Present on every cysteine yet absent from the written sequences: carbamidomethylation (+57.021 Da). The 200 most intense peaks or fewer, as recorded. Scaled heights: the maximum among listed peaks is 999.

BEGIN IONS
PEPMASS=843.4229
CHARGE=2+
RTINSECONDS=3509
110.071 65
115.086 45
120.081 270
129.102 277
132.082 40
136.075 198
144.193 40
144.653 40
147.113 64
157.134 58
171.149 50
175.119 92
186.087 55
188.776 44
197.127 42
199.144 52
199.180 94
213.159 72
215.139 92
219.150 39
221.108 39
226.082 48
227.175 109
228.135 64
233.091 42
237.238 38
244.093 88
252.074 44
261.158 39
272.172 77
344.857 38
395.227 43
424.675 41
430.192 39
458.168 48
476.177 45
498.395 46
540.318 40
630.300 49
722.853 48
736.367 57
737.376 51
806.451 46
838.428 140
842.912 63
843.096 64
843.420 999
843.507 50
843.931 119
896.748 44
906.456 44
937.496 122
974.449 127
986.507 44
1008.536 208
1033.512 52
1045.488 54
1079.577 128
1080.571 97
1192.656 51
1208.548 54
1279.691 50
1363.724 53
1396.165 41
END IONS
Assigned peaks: y1 +K (147.113) | y3 +FT (395.227) | y7 (838.428) | y8 +V (937.496) | y9 +A (1008.536) | y10 +A (1079.577) | y11 +L (1192.656) | y12 +S (1279.691) | b2 +EN (244.093) | y1-H2O (129.102) | b2-H2O (226.082) | b4-H2O (476.177) | b10-H2O (1045.488) | precursor 2+ (843.420) | internal-VTND (430.192) | Imm-F (120.081) | Imm-Y (136.075) | y10 isotope (1080.571)
Possible identities:
1. ENYSLAAVTNDIFTK - secure
Mods: none; Chemical formula: C75H116N18O26; Theoretical neutral mass: 1684.8308 Da; Precursor error: +0.3 ppm; Matched intensity: 53%; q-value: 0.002; Protein match: Urease accessory protein G (EU3, C6T9B1); Position in protein: 109-123; Protein's organism: Glycine max; Precursor neutral mass: 1684.831 Da; Residues the ladder does not order: E1-N2, T9-I12, F13-T14

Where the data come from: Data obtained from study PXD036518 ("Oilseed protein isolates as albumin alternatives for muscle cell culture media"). The sample: organism: Glycine max; material: soybean protein isolate; extract: alkaline extraction, acid precipitation, soluble at pH 7.2, ultrafiltration 3 kDa. Digest: trypsin. Mass spectrometer Orbitrap Exploris 480, fragmentation HCD.